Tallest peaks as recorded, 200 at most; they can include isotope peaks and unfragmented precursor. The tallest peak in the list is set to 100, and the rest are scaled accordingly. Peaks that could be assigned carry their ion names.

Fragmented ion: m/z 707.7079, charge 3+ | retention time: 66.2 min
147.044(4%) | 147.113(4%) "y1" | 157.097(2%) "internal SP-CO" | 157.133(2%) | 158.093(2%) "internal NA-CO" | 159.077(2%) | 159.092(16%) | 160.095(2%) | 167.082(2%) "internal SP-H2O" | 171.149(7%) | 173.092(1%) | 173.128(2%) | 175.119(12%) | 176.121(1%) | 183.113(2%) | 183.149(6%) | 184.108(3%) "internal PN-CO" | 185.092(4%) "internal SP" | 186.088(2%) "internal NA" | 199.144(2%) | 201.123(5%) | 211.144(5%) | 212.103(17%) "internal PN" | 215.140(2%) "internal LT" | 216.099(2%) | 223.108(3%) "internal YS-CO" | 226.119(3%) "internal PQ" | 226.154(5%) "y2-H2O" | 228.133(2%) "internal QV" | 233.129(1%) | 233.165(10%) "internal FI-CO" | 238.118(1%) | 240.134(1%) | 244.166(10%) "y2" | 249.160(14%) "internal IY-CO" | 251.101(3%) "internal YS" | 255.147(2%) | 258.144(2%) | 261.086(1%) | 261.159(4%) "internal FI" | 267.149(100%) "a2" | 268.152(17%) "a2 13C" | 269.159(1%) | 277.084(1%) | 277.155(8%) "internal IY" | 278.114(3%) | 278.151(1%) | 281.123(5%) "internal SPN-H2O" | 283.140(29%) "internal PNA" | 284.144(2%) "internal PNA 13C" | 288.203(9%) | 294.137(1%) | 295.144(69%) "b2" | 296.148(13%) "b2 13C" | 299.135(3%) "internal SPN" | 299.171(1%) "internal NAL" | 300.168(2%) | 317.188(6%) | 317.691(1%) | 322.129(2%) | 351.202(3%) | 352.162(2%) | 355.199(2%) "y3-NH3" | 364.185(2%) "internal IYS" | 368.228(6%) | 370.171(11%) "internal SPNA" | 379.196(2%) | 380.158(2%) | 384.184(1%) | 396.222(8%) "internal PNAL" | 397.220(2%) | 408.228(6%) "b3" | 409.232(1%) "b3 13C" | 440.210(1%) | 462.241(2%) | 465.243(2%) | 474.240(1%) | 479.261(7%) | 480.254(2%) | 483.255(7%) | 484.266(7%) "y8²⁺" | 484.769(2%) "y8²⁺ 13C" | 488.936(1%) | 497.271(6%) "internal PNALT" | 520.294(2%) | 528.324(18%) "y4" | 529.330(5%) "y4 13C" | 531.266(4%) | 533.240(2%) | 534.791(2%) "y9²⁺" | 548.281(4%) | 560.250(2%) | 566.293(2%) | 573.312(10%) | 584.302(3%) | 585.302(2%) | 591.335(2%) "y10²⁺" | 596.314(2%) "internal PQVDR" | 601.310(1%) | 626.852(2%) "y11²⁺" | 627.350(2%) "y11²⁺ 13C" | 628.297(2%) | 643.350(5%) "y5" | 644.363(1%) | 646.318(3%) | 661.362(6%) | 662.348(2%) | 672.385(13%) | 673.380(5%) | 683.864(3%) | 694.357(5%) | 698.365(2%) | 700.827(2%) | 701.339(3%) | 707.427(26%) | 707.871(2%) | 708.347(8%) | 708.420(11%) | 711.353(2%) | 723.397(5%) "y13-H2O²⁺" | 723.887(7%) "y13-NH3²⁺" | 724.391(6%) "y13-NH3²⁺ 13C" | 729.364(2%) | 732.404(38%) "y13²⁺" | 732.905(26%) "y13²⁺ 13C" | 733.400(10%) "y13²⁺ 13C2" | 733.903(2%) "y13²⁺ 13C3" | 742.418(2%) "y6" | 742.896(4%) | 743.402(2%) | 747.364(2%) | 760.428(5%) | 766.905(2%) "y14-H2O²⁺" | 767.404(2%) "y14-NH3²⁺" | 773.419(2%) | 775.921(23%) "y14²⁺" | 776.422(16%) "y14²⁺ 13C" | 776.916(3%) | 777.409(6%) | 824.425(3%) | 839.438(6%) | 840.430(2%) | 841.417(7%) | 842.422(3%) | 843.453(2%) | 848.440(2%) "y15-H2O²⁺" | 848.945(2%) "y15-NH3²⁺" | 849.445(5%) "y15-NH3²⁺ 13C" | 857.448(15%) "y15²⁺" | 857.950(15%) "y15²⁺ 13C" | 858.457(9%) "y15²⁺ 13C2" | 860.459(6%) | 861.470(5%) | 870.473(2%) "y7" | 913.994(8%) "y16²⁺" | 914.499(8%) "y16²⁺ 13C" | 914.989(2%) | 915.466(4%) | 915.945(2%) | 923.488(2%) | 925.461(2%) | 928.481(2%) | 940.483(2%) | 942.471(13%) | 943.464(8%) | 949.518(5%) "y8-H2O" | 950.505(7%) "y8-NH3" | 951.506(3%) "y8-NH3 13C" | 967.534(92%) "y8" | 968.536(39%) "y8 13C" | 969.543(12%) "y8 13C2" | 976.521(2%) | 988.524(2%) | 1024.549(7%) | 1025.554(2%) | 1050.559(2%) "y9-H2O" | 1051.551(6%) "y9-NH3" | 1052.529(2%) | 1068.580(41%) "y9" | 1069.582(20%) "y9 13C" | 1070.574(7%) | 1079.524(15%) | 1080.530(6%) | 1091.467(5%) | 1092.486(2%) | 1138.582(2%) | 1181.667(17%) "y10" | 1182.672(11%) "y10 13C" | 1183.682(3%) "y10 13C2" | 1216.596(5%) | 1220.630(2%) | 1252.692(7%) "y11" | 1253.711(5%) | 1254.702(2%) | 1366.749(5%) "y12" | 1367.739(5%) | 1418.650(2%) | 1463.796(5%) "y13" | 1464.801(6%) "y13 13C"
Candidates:
* FFIYSPNALTPQVDRQPK (prob. 99%)
Molecular formula: C99H149N25O27 | Precursor error: -1.7 ppm | Cleavages seen: 15 of 17 | Protein: Acetyl-CoA hydrolase (DPMN_118906, A0A9D4JRH9) | Protein positions: 24-41 | Termini: one end was not made by the enzyme

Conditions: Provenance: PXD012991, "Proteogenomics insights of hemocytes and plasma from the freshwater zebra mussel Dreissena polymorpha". The sample comes from Dreissena polymorpha. The peptides result from digestion with trypsin. For these measurements the instrument was Q Exactive.